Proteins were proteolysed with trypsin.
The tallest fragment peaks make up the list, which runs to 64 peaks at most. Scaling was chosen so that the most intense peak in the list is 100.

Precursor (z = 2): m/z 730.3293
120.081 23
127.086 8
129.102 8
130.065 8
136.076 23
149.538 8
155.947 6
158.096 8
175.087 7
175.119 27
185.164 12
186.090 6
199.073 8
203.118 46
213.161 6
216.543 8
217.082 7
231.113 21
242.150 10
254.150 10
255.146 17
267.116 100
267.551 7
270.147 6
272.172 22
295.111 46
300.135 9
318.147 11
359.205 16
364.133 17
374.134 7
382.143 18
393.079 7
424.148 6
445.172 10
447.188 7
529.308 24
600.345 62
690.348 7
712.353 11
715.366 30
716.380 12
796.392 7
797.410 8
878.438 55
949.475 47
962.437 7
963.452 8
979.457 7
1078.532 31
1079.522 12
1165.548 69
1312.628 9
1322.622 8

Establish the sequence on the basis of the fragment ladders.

Since the precursor at m/z 730.3293 has charge 2+, its neutral mass is 1458.644 Da.

The y-ion series, read from the C-terminus, with a start of 19.018 (water plus a proton):
y1 175.119: +156.101 = R
y2 272.172: +97.053 = P
y3 359.205: +87.033 = S
y5 529.308: +170.103 = a gap, perhaps A + V, or G + L/I
y6 600.345: +71.037 = A
y7 715.366: +115.021 = D
y8 878.438: +163.072 = Y
y9 949.475: +71.037 = A
y11 1165.548: +216.073 = a gap, perhaps D + T, or E + S
y12 1312.628: +147.080 = F
The whole peptide (MH+) lies 147.02 above the last y ion, matching M(+15.99)

b ladder, read from the N-terminal end, beginning with a proton (1.007):
b2 295.111: +294.104 = a gap, perhaps F + M(+15.99), or M + Y
b3 382.143: +87.032 = S

b 382.143 plus y 949.475 differs from the neutral mass plus two protons by 129.04 = E

Result: M[Oxidation]FSEAYDA(170.103 Da)SPR, incomplete where a mass is shown.

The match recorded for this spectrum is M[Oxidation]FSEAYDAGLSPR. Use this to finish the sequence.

GL accounts for the 170.103 gap (calc. 170.106).
Calculated mass 1458.645 Da; observed 1458.644 Da.

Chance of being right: 99%
Fragment annotation: 267.116 is a2, 1165.548 is y11, 600.345 is y6, 878.438 is y8, 949.475 is y9, 295.111 is b2, 715.366 is y7, 175.119 is y1, 529.308 is y5, 136.076 is imm. Y, 120.081 is imm. F, 272.172 is y2, 231.113 is b2-CH4SO, 382.143 is b3, 255.146 is y2-NH3, 364.133 is b3-H2O, 359.205 is y3, 318.147 is b3-CH4SO, 242.150 is internal AGL, 1312.628 is y12, 199.073 is internal SE-H2O, 447.188 is b4-CH4SO, 217.082 is internal SE